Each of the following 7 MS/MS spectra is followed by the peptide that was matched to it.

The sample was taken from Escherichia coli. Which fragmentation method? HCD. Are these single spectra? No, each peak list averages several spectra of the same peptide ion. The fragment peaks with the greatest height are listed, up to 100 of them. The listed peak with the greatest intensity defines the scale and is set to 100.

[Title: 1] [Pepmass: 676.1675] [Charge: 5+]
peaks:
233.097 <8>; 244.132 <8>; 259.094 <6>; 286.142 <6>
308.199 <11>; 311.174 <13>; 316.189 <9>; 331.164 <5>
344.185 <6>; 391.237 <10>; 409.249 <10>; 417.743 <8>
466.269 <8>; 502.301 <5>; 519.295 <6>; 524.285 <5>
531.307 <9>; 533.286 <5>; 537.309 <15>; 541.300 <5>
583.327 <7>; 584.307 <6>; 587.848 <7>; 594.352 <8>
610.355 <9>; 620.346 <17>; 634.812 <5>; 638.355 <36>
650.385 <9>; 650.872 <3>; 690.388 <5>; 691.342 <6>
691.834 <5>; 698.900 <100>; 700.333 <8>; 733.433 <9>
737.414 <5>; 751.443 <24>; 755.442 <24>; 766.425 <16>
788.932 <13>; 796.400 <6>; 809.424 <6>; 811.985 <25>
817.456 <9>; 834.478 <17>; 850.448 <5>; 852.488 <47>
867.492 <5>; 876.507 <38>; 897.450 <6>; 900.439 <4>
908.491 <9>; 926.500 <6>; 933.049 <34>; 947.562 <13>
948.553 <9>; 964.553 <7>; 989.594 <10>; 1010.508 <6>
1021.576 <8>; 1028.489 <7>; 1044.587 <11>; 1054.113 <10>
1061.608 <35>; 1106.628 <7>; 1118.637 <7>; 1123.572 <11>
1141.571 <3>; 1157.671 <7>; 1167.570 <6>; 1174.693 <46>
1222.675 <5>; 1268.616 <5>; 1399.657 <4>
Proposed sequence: MTTNTHTLQIEEILELLPHRFPFLLVDR
Estimated confidence: 99%
Could also be: nothing close
Formula: C154H246N40O43S; Share of listed intensity explained: 35%
Annotated peaks: 233.097 b2+, 308.199 y5++, 466.269 y11+++, 502.301 y4+, 690.388 y11-NH3++, 698.900 y11++, 700.333 b12++, 755.442 y12++, 811.985 y13++, 876.507 y14++, 933.049 y15++, 989.594 y16++, 1028.489 b9+, 1054.113 y17++, 1118.637 y18++, 1123.572 b10-H2O+, 1141.571 b10+, 1399.657 b12+

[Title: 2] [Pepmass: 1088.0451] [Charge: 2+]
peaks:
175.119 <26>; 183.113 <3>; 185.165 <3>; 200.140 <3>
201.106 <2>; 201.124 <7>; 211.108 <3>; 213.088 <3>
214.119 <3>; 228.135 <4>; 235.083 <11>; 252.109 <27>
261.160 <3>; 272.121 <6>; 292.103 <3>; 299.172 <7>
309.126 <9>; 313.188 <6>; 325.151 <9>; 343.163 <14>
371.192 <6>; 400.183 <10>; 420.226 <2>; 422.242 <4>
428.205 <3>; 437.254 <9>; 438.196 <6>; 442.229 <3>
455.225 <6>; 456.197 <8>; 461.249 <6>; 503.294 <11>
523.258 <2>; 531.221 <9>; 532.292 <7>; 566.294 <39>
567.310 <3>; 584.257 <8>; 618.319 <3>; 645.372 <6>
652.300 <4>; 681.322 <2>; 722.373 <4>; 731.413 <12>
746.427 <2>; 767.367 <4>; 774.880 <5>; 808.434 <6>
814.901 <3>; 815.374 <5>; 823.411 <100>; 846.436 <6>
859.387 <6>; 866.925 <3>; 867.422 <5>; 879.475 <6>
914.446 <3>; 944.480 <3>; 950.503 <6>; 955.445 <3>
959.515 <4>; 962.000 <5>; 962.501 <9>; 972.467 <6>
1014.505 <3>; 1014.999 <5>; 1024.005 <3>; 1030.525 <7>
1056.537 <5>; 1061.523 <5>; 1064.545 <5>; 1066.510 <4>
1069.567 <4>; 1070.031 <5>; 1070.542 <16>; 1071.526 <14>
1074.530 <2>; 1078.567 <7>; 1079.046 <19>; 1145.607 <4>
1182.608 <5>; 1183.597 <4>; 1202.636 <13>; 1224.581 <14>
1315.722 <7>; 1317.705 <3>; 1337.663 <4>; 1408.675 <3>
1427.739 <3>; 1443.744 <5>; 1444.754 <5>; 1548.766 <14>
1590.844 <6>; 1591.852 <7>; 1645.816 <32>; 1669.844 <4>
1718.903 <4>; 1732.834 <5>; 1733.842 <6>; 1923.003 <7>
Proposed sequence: NHGFQFQ(deam)LGSVIDIDREAK
Estimated confidence: 90%
Could also be: N(deam)HGFQFQLGSVIDIDREAK [10%]
The fragments leave the site open.
Formula: C96H147N27O31; Share of listed intensity explained: 25%
Annotated peaks (best match): 200.140 y2-H2O+, 201.124 y2-NH3+, 235.083 b2-NH3+, 252.109 b2+, 292.103 b3-NH3+, 309.126 b3+, 428.205 a4+, 438.196 b4-H2O+, 456.197 b4+, 503.294 y4+, 584.257 b5+, 618.319 y5+, 731.413 y6+, 846.436 y7+, 955.445 b8-H2O+, 959.515 y8+, 962.501 y17++, 1014.999 b18++, 1079.046 precursor-H2O++, 1145.607 y10+, 1202.636 y11+, 1315.722 y12+, 1427.739 y13-NH3+, 1444.754 y13+, 1591.852 y14+

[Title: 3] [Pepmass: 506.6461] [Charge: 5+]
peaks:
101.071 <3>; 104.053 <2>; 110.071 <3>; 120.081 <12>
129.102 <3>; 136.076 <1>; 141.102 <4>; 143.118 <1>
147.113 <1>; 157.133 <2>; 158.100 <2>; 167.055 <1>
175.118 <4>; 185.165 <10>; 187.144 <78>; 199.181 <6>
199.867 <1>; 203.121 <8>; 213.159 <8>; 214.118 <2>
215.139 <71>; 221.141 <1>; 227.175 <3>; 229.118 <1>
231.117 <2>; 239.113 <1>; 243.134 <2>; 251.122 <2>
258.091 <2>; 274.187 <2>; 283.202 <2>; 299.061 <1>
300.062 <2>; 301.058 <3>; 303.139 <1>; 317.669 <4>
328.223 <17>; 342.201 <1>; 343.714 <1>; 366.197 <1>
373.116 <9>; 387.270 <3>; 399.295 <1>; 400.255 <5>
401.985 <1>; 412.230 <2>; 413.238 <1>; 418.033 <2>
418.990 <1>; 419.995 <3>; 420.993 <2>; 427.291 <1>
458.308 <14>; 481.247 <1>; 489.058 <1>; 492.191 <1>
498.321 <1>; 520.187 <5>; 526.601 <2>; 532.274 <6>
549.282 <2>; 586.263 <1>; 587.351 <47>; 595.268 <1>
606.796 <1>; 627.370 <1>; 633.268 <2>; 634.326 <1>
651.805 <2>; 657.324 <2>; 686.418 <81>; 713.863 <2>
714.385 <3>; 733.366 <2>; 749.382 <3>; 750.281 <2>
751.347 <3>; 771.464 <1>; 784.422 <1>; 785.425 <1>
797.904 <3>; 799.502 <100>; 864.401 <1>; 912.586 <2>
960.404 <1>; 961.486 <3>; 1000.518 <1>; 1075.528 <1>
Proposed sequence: MVPC(cam)DFIAPAITHN(deam)PLSDHHQK
Estimated confidence: 90%
Could also be: nothing close
Formula: C111H169N31O33S2; Share of listed intensity explained: 8%
Annotated peaks: 101.071 imm(Q), 104.053 imm(M), 110.071 imm(H), 120.081 imm(F), 129.102 y1-H2O+, 147.113 y1+, 203.121 a2+, 231.117 b2+, 251.122 y6+++, 412.230 y3+, 481.247 y8++, 549.282 y4+, 750.281 b6+, 751.347 y6+, 961.486 y8+

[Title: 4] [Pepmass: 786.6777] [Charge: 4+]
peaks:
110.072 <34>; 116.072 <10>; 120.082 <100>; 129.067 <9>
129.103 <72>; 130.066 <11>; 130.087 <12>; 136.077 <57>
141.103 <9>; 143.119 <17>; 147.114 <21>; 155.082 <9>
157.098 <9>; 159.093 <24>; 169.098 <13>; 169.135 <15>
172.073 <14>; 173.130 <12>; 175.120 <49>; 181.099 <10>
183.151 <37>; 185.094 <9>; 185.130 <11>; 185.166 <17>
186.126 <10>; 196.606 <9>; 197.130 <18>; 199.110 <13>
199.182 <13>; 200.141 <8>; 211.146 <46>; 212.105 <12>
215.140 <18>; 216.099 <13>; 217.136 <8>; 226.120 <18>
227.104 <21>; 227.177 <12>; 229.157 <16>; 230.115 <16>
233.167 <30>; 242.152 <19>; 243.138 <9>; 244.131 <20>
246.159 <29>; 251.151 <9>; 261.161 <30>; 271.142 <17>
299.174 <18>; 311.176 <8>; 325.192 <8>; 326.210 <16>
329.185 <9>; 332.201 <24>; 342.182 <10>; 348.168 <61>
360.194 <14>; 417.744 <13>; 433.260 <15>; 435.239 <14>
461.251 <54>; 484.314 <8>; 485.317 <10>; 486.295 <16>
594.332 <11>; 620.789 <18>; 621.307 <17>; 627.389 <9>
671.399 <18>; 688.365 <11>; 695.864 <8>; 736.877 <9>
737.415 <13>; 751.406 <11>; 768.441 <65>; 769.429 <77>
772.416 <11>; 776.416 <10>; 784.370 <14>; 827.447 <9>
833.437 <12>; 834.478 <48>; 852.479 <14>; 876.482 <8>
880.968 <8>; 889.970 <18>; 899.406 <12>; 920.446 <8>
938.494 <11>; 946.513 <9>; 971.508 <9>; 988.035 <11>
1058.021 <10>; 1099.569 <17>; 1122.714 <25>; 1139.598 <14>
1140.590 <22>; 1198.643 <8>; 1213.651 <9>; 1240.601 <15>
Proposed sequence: NGVAVTVYDRHPEIGGLLTFGIPSFKLDK
Estimated confidence: 90%
Could also be: nothing close
Formula: C145H227N37O41; Share of listed intensity explained: 27%
Annotated peaks: 110.072 imm(H), 120.082 imm(F), 129.103 y1-H2O+, 130.087 y1-NH3+, 136.077 imm(Y), 147.114 y1+, 172.073 b2+, 244.131 y2-H2O+, 271.142 b3+, 342.182 b4+, 417.744 y7++, 485.317 y4-H2O+, 486.295 y4-NH3+, 688.365 internal PSFKLD, 834.478 y7+, 880.968 b17-H2O++, 889.970 b17++, 946.513 b18++, 988.035 b19-H2O++

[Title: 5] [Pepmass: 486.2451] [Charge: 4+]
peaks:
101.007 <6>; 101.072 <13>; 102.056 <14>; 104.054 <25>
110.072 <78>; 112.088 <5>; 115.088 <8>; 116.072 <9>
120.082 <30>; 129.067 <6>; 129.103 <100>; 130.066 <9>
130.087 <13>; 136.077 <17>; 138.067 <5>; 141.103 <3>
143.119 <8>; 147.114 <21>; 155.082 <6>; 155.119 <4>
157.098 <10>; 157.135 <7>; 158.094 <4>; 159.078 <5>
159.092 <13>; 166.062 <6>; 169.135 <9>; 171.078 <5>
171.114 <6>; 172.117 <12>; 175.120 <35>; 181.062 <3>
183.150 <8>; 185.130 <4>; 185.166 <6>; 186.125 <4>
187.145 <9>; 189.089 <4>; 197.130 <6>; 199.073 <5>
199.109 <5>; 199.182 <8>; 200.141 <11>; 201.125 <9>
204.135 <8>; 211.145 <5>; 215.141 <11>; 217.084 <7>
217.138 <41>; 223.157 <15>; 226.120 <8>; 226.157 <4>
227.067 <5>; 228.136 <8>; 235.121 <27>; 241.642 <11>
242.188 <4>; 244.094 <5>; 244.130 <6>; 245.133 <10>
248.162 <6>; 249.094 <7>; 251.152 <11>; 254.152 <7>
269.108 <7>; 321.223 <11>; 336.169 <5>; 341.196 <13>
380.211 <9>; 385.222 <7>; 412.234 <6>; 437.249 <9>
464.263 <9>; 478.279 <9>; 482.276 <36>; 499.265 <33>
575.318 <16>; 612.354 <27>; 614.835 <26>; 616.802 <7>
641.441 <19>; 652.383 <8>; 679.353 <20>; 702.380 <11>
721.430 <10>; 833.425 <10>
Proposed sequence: M(ox)TDEAGEDAKLIAVPHTK
Estimated confidence: 90%
Could also be: nothing close
Formula: C82H136N22O30S; Share of listed intensity explained: 32%
Annotated peaks: 102.056 imm(E), 104.054 imm(M), 110.072 imm(H), 116.072 y2-NH3++, 129.103 y1-H2O+, 130.087 y1-NH3+, 147.114 y1+, 241.642 y4++, 248.162 y2+, 249.094 b2+, 336.169 internal PHT, 385.222 y3+, 464.263 y4-H2O+, 482.276 y4+, 652.383 y6+

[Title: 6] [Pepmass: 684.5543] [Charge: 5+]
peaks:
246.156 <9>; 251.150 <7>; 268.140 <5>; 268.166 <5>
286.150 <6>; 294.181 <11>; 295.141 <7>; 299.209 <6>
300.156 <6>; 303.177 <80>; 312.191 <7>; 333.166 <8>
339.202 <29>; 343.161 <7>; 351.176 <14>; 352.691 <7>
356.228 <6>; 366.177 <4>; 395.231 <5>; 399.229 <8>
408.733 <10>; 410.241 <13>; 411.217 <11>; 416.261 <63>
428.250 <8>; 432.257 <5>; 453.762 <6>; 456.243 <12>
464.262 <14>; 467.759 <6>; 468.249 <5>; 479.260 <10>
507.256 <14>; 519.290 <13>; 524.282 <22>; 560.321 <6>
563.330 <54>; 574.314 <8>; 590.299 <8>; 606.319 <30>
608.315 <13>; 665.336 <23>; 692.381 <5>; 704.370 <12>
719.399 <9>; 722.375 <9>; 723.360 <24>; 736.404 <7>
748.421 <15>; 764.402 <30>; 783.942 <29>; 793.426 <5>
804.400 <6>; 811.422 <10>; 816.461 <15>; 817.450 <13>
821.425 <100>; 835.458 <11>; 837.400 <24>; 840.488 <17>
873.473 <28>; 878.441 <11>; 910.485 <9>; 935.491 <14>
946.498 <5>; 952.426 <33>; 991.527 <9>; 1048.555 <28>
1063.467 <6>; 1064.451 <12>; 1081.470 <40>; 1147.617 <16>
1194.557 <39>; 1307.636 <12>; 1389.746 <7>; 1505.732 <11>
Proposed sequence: NVHLSGGVGIGGVLEPLQAN(deam)PTIIEDNC(cam)FIGAR
Estimated confidence: 99%
Could also be: nothing close
Formula: C149H240N42O48S; Share of listed intensity explained: 66%
Annotated peaks: 246.156 y2+, 251.150 internal HL, 286.150 y3-NH3+, 294.181 internal PTI-H2O, 303.177 y3+, 312.191 internal PTI, 339.202 internal PLQ, 351.176 b3+, 399.229 internal GVLE, 410.241 internal PLQA, 411.217 b9++, 416.261 y4+, 464.262 b4+, 467.759 b10++, 468.249 internal EPLQ, 563.330 y5+, 574.314 b13++, 590.299 b6-H2O+, 608.315 b6+, 665.336 b7+, 723.360 y6+, 736.404 a8+, 764.402 b8+, 793.426 a9+, 804.400 b9-NH3+, 821.425 b9+, 837.400 y7+, 952.426 y8+, 991.527 b11+, 1048.555 b12+, 1063.467 y9-H2O+, 1064.451 y9-NH3+, 1081.470 y9+, 1147.617 b13+, 1194.557 y10+, 1307.636 y11+, 1389.746 b15+, 1505.732 y13+

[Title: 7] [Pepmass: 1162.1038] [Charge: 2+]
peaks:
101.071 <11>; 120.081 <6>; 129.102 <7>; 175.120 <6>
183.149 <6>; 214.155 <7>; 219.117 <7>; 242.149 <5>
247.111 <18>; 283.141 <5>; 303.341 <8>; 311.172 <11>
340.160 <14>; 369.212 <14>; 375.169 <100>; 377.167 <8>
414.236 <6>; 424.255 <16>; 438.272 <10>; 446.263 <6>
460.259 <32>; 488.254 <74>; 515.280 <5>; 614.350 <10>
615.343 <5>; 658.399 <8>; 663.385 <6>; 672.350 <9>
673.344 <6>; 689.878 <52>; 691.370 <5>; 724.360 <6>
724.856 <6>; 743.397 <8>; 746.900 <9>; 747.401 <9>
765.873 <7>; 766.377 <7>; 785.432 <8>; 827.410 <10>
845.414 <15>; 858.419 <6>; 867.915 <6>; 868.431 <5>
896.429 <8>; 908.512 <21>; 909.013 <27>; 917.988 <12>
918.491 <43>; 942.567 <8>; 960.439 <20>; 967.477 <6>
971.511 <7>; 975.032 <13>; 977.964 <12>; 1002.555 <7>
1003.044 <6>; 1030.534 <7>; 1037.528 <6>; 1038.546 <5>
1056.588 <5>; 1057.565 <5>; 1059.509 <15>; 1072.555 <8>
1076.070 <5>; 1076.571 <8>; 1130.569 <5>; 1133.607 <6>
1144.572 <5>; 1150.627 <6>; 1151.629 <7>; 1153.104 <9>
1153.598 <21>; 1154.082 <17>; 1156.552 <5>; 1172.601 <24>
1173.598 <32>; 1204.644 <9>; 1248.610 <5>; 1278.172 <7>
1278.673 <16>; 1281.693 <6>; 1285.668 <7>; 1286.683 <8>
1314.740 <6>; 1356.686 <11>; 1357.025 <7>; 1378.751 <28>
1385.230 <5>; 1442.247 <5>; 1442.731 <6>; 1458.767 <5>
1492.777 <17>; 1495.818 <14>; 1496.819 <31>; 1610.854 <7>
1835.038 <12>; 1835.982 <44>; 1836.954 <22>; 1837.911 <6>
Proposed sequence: M(ox)VQIPQN(deam)PLILVDGSSYLYR
Estimated confidence: 99%
Could also be: nothing close
Formula: C105H167N25O32S; Share of listed intensity explained: 50%
Annotated peaks: 101.071 imm(Q), 175.120 y1+, 219.117 a2+, 247.111 b2+, 311.172 b3-CH4SO+, 375.169 b3+, 424.255 b4-CH4SO+, 438.272 internal VQIP, 460.259 a4+, 488.254 b4+, 614.350 y4+, 691.370 y12-NH3++, 827.410 y7-H2O+, 845.414 y7+, 918.491 y16++, 960.439 y8+, 975.032 y17++, 1030.534 y18-NH3++, 1038.546 b9+, 1059.509 y9+, 1133.607 b10-H2O+, 1151.629 b10+, 1153.104 precursor-H2O++, 1153.598 precursor-NH3++, 1154.082 precursor-NH3++ M+1, 1172.601 y10+, 1173.598 y10+ M+1, 1285.668 y11+, 1286.683 y11+ M+1, 1495.818 y13+, 1610.854 y14+, 1835.982 y16+